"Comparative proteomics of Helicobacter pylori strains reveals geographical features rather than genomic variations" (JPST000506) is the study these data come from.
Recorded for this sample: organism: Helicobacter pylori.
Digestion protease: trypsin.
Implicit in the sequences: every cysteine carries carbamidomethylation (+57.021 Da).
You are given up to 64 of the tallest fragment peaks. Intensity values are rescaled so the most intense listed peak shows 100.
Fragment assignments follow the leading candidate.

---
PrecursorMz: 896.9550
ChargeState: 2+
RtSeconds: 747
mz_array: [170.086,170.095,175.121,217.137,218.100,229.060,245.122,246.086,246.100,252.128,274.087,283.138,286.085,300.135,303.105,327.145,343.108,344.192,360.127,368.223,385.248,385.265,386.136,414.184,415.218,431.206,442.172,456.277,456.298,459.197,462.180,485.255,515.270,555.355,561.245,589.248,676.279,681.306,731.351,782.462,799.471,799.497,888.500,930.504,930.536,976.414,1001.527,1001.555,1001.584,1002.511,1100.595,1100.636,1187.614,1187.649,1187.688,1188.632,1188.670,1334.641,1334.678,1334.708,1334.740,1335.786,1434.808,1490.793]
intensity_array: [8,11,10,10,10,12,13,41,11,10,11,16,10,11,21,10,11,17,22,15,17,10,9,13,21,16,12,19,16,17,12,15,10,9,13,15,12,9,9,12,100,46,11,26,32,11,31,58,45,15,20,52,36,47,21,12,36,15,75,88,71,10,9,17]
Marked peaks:
y1 +R 175.121
y3 +PL 385.248
y4 +A 456.298
y5 +V 555.355
y7 +PF 799.471
y8 +M 930.536
y9 +A 1001.555
y10 +V 1100.636
y11 +S 1187.649
y12 +F 1334.740
y14 +GV 1490.793
b2 +NM 246.086
b3 +G 303.105
b4 +G 360.127
b5 +V 459.197
y3-NH3 368.223
y7-NH3 782.462
b2-NH3 229.060
b3-NH3 286.085
b4-NH3 343.108
b5-NH3 442.172
b6-NH3 589.248
b7-NH3 676.279
b10-H2O 976.414
a2 218.100
a5 431.206
AMP internal 300.135
PFV internal 344.192
Candidate: NMGGVFSVAMPFVAPLR
Confidence in the match: firm
Formula: C82H129N21O20S2 | Monoisotopic mass: 1791.9164 Da | Precursor mass error: -11.7 ppm | Share of listed intensity explained: 49% | Bonds covered: 13 of 16 | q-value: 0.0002 | Taxon: Helicobacter pylori | Neutral mass: 1791.895 Da | Order not fixed by the main ion series: N1-M2, P11-F12, P15-L16